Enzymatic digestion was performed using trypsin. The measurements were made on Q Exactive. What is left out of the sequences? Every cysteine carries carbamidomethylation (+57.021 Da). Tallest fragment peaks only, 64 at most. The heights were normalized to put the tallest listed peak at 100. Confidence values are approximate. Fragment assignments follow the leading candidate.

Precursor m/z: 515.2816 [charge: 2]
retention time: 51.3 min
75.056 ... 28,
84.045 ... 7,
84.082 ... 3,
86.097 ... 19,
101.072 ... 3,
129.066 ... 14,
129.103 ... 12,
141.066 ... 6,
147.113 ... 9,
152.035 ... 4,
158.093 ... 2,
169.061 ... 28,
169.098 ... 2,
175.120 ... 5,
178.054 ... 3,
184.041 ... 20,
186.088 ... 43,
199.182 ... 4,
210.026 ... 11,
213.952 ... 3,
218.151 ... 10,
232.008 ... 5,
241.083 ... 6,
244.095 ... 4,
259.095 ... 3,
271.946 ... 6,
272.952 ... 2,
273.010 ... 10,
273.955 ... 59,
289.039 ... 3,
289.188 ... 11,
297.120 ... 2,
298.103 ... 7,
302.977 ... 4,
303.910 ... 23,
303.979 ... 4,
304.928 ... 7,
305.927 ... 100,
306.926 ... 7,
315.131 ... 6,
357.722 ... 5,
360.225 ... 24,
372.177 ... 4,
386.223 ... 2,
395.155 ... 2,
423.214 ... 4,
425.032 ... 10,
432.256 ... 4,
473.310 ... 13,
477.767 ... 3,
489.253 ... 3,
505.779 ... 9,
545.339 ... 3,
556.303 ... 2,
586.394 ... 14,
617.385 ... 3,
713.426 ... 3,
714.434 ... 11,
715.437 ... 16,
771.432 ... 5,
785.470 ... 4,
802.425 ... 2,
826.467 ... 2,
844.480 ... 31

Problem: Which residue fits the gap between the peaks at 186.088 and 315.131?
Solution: Observed difference: 129.043. Matching residue: glutamate (E). Residue mass: 129.043.

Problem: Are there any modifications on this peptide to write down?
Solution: No.

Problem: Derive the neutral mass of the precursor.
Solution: The value is 1028.549 Da, the product of (m/z − 1.00728) and 2.

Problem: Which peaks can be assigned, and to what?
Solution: [(147.113, "y_1"), (218.151, "y_2"), (289.188, "y_3"), (360.225, "y_4"), (473.310, "y_5"), (586.394, "y_6"), (715.437, "y_7"), (844.480, "y_8"), (186.088, "b_2"), (315.131, "b_3"), (129.103, "y_1-H2O"), (826.467, "y_8-H2O"), (477.767, "y_9-H2O^2"), (169.061, "b_2-NH3"), (297.120, "b_3-H2O"), (298.103, "b_3-NH3"), (158.093, "a_2"), (372.177, "int(EEL)"), (84.045, "immonium E-H2O"), (84.082, "immonium K-NH3"), (86.097, "immonium L/I"), (101.072, "immonium Q")]

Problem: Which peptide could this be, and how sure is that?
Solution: GQEELIAAAK 0.99

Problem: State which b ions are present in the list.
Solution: b2 and b3.

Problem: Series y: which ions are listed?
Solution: y1, y2, y3, y4, y5, y6, y7 and y8.

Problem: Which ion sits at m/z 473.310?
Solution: Ion y_5 is the peak at m/z 473.310: the last 5 residues (IAAAK), charge 1+.

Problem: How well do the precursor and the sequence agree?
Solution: The error is -1.5 ppm, given a calculated m/z of 515.2824.